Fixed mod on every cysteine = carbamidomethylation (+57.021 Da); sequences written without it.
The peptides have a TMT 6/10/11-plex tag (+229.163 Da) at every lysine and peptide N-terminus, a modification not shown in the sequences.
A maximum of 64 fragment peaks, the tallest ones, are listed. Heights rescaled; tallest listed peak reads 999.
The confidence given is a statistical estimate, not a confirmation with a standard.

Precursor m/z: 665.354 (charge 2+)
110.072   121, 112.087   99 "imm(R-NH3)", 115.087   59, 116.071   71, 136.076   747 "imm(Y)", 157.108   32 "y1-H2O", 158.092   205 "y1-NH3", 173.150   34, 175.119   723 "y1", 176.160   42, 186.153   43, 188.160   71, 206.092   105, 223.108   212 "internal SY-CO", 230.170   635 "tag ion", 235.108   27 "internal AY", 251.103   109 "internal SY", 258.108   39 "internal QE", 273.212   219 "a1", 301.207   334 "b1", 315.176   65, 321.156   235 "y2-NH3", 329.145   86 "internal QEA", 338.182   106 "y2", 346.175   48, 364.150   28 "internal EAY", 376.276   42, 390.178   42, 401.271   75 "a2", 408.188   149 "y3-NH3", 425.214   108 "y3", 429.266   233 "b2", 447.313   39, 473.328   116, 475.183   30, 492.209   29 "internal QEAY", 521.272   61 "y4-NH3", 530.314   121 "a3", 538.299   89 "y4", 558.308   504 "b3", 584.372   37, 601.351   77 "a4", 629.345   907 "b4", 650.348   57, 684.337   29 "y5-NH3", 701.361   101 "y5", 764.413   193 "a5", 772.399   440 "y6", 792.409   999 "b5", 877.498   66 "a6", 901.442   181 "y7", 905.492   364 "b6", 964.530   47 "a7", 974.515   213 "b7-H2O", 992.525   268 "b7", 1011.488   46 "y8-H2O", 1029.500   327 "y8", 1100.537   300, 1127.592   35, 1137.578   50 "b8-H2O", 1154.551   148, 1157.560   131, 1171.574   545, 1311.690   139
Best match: AQEAYLSYR
ID confidence: confident, 99%
Calculated monoisotopic mass: 1328.6928 Da | Observed mass: 1328.693 Da | Residues whose order the peaks leave open: none

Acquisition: The sample originates from Staphylococcus aureus. The sample: tmt mix: ticagrelor doses and temperatures (2D thermal proteome profiling). enzyme=trypsin. For these measurements the instrument was Q Exactive.